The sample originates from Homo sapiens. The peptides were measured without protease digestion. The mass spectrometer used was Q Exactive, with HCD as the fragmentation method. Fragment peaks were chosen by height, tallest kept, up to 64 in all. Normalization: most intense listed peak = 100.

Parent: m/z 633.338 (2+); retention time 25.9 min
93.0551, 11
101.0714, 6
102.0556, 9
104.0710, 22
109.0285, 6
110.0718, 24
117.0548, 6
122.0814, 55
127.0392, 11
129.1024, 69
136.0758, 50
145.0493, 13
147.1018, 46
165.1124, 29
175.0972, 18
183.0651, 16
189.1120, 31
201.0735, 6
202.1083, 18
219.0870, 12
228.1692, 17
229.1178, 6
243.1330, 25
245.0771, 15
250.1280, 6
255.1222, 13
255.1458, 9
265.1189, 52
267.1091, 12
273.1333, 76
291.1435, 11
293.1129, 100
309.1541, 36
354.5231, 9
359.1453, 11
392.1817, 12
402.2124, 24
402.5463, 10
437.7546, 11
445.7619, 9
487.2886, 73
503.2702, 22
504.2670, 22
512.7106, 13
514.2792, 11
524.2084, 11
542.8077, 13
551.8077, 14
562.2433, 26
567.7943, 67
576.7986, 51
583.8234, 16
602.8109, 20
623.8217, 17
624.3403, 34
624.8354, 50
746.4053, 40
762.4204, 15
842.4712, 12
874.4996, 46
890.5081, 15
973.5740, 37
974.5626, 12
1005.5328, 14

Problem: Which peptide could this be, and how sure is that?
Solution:
1. YEVKNKKDEL, probability 90%

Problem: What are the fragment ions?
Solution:
504.2670 y4
746.4053 y6
874.4996 y7
437.7546 y7++
973.5740 y8
487.2886 y8++
551.8077 y9++
293.1129 b2
392.1817 b3
762.4204 b6
890.5081 b7
445.7619 b7++
1005.5328 b8
503.2702 b8++
567.7943 b9++
243.1330 y2-H2O
542.8077 y9-H2O++
309.1541 b5-NH3++
265.1189 a2
624.3403 precursor-H2O++
624.8354 precursor-NH3++
228.1692 int. VK
229.1178 int. EV
245.0771 int. DE
102.0556 immonium E
136.0758 immonium Y

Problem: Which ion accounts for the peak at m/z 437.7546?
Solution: What appears at m/z 437.7546 is y7++, namely the last 7 residues (KNKKDEL), charge 2+.

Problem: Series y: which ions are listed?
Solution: y4, y6, y7, y8 and y9.